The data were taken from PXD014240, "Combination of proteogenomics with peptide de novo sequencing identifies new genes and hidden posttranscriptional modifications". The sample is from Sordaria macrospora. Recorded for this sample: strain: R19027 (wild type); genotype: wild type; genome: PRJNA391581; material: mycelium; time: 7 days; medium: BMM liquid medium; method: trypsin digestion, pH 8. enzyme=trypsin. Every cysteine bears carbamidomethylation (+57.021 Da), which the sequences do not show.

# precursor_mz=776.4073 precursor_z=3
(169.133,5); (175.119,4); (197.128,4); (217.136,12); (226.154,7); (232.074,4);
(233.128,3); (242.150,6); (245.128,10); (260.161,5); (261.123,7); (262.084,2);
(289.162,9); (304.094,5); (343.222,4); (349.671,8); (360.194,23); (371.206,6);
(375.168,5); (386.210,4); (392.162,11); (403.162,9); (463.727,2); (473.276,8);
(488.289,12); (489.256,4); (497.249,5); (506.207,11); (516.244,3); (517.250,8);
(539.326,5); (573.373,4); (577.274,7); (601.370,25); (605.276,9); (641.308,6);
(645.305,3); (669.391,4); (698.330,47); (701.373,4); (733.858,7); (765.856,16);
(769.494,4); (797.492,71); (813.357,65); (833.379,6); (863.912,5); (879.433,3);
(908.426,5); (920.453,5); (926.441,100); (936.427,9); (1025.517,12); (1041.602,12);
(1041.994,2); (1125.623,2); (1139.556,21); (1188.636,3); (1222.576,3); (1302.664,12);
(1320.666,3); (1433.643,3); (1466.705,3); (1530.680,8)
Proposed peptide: KPYVLPVPFM[Oxidation]NVLN[Deamidated]GGSHAGGR (firm)
Matched intensity: 81%
Protein: Enolase (SMACR_00379, A0A8S8ZQ61)
Location: 142-163
Protein's organism: Sordaria macrospora
Neutral mass: 2326.200 Da
Order taken from the database: K1-P2, Y3-V4, P6-V7, G16-S17
Annotation:
- 169.133: internal PV-CO
- 175.119: y1
- 197.128: internal PV
- 226.154: b2
- 233.128: internal PY-CO
- 245.128: internal PF
- 261.123: internal PY
- 262.084: internal M[Oxidation]N
- 289.162: y3
- 349.671: y8(2+)
- 360.194: y4
- 371.206: b3-H2O
- 392.162: internal PFM[Oxidation]
- 463.727: y10(2+)
- 473.276: internal PYVL
- 488.289: b4
- 497.249: y5
- 506.207: internal PFM[Oxidation]N
- 573.373: a5
- 601.370: b5
- 605.276: internal PFM[Oxidation]NV
- 641.308: y7
- 669.391: internal PYVLPV
- 698.330: y8
- 701.373: b12(2+)
- 733.858: y15-CH4SO(2+)
- 765.856: y15(2+)
- 769.494: a7
- 797.492: b7
- 813.357: y9
- 863.912: y17(2+)
- 908.426: y10-H2O
- 920.453: y18(2+)
- 926.441: y10
- 1025.517: y11
- 1041.602: b9
- 1139.556: y12
- 1188.636: b10
- 1433.643: y14
- 1466.705: y15-CH4SO